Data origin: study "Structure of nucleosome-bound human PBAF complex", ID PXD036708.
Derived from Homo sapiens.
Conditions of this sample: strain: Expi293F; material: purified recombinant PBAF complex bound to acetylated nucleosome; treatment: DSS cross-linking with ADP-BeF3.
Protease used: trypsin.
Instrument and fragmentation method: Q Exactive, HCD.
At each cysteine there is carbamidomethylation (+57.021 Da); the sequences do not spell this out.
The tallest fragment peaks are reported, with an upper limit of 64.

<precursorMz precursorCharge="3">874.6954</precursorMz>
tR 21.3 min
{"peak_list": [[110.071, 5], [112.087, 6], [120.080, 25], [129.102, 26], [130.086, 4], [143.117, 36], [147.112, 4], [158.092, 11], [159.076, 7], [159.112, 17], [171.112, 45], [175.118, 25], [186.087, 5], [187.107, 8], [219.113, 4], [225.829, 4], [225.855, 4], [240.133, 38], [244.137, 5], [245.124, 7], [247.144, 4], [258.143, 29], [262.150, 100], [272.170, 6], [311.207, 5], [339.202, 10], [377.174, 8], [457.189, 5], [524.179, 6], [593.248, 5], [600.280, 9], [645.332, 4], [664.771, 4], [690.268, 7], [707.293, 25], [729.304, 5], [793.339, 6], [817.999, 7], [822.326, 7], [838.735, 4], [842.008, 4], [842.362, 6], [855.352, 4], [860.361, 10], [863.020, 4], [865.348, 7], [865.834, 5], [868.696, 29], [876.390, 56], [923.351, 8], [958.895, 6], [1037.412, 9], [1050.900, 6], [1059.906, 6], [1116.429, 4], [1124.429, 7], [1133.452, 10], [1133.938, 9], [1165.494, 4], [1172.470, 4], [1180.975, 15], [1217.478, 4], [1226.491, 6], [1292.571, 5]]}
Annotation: 112.087 -> immonium R-NH3 | 120.080 -> immonium F | 143.117 -> a2 | 158.092 -> y1-NH3 | 159.076 -> int. AS | 159.112 -> int. SV-CO | 171.112 -> b2 | 175.118 -> y1 | 186.087 -> int. AN | 187.107 -> int. SV | 219.113 -> int. FA | 240.133 -> b3-H2O | 244.137 -> y2-H2O | 245.124 -> y2-NH3 | 247.144 -> int. VF | 258.143 -> b3 | 262.150 -> y2 | 339.202 -> b4-H2O | 377.174 -> y3 | 593.248 -> y5 | 664.771 -> b13++ | 690.268 -> y6-NH3 | 707.293 -> y6 | 729.304 -> b14++ | 793.339 -> b15++ | 817.999 -> y22+++ | 822.326 -> y7 | 855.352 -> y15++ | 868.696 -> precursor-H2O+++ | 1037.412 -> y9 | 1050.900 -> y19-H2O++ | 1059.906 -> y19++ | 1124.429 -> y20-H2O++ | 1133.452 -> y20++ | 1165.494 -> y10 | 1172.470 -> b22-NH3++ | 1180.975 -> b22++ | 1217.478 -> y22-H2O++ | 1226.491 -> y22++
Suggested sequence: VASVFANADKGDDEKNTDNSEDSR with a calcium ion in place of two protons (+37.947 Da) (unlocalised) (very likely, 90%)
Protein: Protein polybromo-1 (PBRM1, Q86U86); Residues: 1097-1120